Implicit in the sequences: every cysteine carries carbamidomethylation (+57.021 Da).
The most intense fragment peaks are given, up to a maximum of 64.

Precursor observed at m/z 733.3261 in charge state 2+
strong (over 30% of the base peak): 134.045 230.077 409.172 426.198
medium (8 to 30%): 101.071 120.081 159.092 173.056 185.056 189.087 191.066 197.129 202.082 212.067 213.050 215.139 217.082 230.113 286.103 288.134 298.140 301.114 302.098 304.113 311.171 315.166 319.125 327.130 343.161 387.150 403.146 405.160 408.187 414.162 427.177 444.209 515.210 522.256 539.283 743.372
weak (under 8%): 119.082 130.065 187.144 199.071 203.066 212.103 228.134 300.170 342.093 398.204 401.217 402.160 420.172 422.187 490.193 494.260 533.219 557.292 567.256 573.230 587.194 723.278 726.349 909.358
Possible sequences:
* DNLTLWTSDTQGD (99%)
PTMs: none | Precursor mass error: +0.5 ppm | Explained intensity: 79% | From protein: 14-3-3 protein zeta/delta (YWHAZ, P63104) | Residues: 223-235 | Organism: Homo sapiens | Residues whose order the peaks leave open: D1-N2, T7-D9
Peak assignments: 230.077: b2, 426.198: b4-18, 134.045: y1, 343.161: b3, 191.066: y2, 444.209: b4, 301.114: y3-18, 230.113: internal TQ, 539.283: b5-18, 286.103: internal TSD-18, 159.092: immonium W, 304.113: internal TSD, 101.071: immonium Q, 319.125: y3, 173.056: y2-18, 215.139: internal LT, 202.082: a2, 405.160: internal TSDT, 185.056: internal SD-18, 189.087: internal TS, 212.067: b2-18, 302.098: y3-17, 217.082: internal DT, 403.146: y4-17, 197.129: internal LT-18, 743.372: b6, 288.134: internal WT, 213.050: b2-17, 315.166: a3, 723.278: y7, 300.170: internal LW, 557.292: b5, 726.349: b6-17, 490.193: internal WTSD, 199.071: internal DT-18, 187.144: internal LT-28, 401.217: internal TLW, 203.066: internal SD, 228.134: internal NL, 212.103: internal TQ-18, 420.172: y4, 402.160: y4-18, 909.358: y8

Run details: The sample derives from Homo sapiens. Recorded for this sample: material: T lymphocyte nuclei; extract: TiO2 phosphopeptide enrichment; silac mix: resting vs IL-2 stimulated 5 min. Fragmentation: HCD.